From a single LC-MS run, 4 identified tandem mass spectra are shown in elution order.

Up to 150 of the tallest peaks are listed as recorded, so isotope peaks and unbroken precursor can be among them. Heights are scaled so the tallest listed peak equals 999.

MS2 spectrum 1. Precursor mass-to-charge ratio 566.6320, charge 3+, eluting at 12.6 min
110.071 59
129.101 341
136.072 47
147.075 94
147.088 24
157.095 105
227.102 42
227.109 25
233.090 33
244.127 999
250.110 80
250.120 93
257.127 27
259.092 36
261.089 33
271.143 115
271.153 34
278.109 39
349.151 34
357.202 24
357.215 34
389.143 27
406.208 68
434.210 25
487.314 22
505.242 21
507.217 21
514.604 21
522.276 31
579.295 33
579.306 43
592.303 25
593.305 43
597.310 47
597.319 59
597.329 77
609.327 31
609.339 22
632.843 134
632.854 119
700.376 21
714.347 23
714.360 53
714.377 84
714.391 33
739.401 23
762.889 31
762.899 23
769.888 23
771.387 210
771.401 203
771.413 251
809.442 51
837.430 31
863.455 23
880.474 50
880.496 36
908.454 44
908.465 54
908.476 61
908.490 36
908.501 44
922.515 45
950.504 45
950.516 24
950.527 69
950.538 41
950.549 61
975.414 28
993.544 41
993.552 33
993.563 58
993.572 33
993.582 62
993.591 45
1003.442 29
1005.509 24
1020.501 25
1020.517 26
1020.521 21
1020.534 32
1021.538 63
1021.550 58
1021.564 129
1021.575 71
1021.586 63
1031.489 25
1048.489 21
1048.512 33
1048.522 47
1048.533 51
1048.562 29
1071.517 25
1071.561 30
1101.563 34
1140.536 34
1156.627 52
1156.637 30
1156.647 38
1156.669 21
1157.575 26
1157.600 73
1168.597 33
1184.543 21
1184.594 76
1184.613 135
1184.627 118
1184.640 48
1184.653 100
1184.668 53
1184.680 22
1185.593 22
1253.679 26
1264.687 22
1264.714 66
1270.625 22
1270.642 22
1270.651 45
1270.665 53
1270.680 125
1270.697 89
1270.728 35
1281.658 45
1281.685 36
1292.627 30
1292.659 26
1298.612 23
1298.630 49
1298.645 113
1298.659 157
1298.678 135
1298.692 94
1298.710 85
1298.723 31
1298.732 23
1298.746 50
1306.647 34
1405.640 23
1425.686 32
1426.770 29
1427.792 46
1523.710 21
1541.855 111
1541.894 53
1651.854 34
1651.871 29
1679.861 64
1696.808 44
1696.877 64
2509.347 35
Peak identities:
  110.071 H immonium
  129.101 a2
  147.075 y1
  157.095 b2
  227.102 y2-NH3
  244.127 y2
  271.143 b3
  349.151 internal NYA
  357.215 y3
  406.208 a4
  434.210 b4
  505.242 b5
  514.604 y13+++
  597.319 y10++
  632.843 y11++
  714.377 y12++
  762.889 y13-NH3++
  771.401 y13++
  993.544 y8
  1264.714 y11
  1427.792 y12
First choice: GVNYASITRNQHIPQ
Probability correct: 0.99
Theoretical neutral mass: 1696.8645 Da | Share of listed intensity explained: 29% | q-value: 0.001 | Taxon: Homo sapiens

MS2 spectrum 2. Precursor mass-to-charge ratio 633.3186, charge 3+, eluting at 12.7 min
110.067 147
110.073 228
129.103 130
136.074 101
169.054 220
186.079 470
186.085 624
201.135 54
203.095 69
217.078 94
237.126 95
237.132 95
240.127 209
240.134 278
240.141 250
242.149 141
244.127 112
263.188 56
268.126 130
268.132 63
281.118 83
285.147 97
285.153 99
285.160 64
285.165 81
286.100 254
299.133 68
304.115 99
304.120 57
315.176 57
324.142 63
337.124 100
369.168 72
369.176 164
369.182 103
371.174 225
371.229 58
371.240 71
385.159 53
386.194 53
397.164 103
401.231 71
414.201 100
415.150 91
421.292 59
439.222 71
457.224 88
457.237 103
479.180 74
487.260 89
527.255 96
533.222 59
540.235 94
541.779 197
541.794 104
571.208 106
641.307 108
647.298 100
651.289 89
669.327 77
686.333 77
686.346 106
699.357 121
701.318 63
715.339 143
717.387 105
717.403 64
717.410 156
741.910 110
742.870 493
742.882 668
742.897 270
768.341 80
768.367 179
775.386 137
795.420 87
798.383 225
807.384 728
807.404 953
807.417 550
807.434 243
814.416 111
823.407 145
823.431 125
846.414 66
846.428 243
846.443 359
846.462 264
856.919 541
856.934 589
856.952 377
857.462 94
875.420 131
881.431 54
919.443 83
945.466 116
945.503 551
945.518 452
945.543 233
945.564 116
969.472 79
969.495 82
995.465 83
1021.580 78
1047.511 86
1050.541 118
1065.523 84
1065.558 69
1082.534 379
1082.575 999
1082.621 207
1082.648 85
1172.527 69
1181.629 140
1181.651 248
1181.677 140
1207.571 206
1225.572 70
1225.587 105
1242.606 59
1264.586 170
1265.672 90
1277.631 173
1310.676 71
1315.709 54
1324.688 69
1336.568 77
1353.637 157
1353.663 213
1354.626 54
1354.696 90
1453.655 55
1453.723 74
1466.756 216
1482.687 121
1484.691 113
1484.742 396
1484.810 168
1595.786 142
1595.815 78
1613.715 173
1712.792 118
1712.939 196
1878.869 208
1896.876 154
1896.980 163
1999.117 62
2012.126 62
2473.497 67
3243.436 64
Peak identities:
  110.073 H immonium
  169.054 b2-NH3
  186.085 b2
  242.149 y2-H2O
  268.126 b3-NH3
  285.153 b3
  286.100 internal ESS-H2O
  304.115 internal ESS
  397.164 b4-NH3
  414.201 b4
  541.779 y9++
  647.298 y11-NH3++
  669.327 b12++
  699.357 y12++
  717.387 y6
  742.870 y13++
  798.383 b8-H2O
  807.384 y14++
  846.428 y7
  856.919 y15++
  875.420 b16-NH3++
  945.503 y8
  1065.523 y9-NH3
  1082.575 y9
  1181.629 y10
  1310.676 y11
  1466.756 y13-H2O
  1484.742 y13
  1595.786 y14-H2O
  1613.715 y14
  1712.792 y15
First choice: ANVESSEVHVERATEQL
Probability correct: 0.99
Theoretical neutral mass: 1896.9177 Da | Share of listed intensity explained: 32% | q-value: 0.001 | Taxon: Homo sapiens

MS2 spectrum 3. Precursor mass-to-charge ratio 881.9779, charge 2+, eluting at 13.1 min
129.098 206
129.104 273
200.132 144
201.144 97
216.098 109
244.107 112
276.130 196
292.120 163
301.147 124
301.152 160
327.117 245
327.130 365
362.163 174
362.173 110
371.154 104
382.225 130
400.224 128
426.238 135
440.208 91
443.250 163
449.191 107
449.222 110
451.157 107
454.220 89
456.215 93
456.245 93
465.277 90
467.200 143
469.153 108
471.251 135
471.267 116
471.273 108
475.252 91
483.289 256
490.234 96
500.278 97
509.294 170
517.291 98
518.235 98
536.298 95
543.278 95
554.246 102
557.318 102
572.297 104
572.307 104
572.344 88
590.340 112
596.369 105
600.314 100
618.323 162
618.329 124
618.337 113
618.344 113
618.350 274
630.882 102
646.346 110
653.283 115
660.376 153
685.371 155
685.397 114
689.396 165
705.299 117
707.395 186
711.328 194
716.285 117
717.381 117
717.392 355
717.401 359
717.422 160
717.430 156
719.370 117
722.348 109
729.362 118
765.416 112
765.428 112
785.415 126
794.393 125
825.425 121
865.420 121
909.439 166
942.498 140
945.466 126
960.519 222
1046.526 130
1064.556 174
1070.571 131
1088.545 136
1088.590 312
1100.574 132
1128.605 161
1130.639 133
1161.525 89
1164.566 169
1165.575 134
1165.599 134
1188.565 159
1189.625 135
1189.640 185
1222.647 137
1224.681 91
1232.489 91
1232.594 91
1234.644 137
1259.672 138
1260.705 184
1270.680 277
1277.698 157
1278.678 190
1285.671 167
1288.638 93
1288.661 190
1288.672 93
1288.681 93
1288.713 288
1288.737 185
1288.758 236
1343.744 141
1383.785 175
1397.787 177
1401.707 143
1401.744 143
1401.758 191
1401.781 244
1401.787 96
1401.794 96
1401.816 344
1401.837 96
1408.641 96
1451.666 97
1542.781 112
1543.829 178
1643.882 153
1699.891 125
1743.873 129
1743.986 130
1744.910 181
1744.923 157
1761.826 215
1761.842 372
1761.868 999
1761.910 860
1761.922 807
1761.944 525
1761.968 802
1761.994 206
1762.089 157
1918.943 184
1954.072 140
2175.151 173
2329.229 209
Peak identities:
  216.098 y2-H2O
  301.152 b3
  362.163 y3
  382.225 b4-H2O
  400.224 b4
  454.220 b5-NH3
  471.251 b5
  475.252 y4
  536.298 b10-NH3++
  590.340 a6
  600.314 b6-H2O
  618.323 b6
  689.396 a7
  717.392 b7
  765.428 b14++
  785.415 y7-H2O
  942.498 b9-H2O
  960.519 b9
  1046.526 y9
  1070.571 b10-H2O
  1088.590 b10
  1128.605 y10-NH3
  1189.625 b11
  1260.705 a12
  1270.680 b12-H2O
  1288.713 b12
  1383.785 b13-H2O
  1401.781 b13
  1643.882 b15
First choice: KGDVAFVKDQTVIQNT
Probability correct: 0.99
Theoretical neutral mass: 1761.9261 Da | Share of listed intensity explained: 19% | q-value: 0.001 | Taxon: Bos taurus

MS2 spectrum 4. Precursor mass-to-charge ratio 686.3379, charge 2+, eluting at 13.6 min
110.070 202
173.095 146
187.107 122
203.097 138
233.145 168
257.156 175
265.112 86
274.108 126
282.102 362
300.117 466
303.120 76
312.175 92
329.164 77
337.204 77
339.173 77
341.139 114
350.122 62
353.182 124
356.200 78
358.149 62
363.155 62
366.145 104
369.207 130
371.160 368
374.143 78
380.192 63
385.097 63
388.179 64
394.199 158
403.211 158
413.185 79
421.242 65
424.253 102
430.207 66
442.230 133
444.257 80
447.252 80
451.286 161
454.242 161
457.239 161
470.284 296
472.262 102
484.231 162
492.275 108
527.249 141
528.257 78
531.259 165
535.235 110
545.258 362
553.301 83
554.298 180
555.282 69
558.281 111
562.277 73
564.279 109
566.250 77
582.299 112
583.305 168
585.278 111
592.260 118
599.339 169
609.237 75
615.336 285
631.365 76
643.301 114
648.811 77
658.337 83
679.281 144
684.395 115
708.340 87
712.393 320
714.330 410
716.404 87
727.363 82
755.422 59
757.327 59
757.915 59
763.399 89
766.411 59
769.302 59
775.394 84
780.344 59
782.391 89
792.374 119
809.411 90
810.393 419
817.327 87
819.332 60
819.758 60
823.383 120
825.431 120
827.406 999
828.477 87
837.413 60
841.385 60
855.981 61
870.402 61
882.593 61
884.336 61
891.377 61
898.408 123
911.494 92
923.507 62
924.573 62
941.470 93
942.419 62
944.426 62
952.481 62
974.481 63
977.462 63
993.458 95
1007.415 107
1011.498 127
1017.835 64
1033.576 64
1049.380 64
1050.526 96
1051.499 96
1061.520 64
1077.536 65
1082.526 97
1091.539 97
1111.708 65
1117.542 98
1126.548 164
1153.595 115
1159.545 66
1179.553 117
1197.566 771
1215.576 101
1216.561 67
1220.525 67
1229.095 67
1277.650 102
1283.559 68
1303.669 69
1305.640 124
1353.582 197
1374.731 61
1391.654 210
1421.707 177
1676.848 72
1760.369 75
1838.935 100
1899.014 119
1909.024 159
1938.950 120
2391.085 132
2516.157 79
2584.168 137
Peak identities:
  274.108 internal SDA
  300.117 internal PSD
  356.200 internal NGAL
  371.160 internal PSDA
  430.207 y5-H2O
  527.249 y6-H2O
  528.257 internal PKMNG
  545.258 y6
  643.301 b6
  648.811 b13++
  658.337 y7
  714.330 b7
  809.411 b8-H2O
  810.393 b8-NH3
  827.406 b8
  993.458 b10-H2O
  1011.498 b10
  1126.548 b11
  1159.545 y12
  1179.553 b12-H2O
  1197.566 b12
First choice: DPKMNGALPSDAVG
Probability correct: 0.99
Theoretical neutral mass: 1370.6500 Da | Share of listed intensity explained: 28% | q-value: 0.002 | Taxon: Homo sapiens

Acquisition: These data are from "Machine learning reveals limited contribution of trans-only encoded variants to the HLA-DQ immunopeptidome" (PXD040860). Organism of origin: Homo sapiens. Experimental condition: run type: fraction series; strain: IHW09013; material: HLA-homozygous B lymphoblastoid cells; medium: RPMI with 15% fetal bovine serum and sodium pyruvate; extract: HLA-DQ-bound peptides (SPVL3 antibody affinity eluate); fraction: RP-HPLC fraction 19. The peptides under study were measured in the absence of a protease digestion step. The data come from TripleTOF 5600.